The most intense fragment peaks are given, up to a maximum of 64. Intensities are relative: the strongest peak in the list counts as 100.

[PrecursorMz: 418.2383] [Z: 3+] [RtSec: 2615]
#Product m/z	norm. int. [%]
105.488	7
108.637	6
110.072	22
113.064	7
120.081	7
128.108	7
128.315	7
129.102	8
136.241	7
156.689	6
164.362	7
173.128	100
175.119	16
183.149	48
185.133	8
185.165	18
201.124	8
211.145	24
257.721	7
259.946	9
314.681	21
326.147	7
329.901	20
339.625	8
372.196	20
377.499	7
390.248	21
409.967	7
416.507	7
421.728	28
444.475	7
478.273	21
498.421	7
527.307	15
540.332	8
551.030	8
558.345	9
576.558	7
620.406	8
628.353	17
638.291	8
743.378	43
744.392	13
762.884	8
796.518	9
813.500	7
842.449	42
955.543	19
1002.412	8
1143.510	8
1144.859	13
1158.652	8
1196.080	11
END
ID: SLPLVDTHSKR
Assignment confidence: 0.99
Modifications: none
Mass error: -0.4 ppm
Matched intensity: 61%
Cleavages seen: 8 of 10
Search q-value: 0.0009
Protein: Vimentin (VIM, P08670)
Observed mass: 1251.693 Da
Stretches of unproven order: S1-L2, S9-K10
Interpreted peaks: immonium H (110.072), a2 (173.128), y1 (175.119), internal LP-CO (183.149), b2 (201.124), internal LP (211.145), y5++ (314.681), internal THS (326.147), y6++ (372.196), y3 (390.248), y7++ (421.728), y8++ (478.273), y4 (527.307), y5 (628.353), y6 (743.378), y7 (842.449), y8 (955.543)

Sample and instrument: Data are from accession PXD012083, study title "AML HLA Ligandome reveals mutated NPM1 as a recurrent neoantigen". Organism: Homo sapiens. Sample conditions: material: peripheral blood mononuclear cells; clinical group: acute myeloid leukemia; extract: HLA-bound peptides (immunoprecipitation). Prep note: protease digestion skipped. Acquired with HCD fragmentation.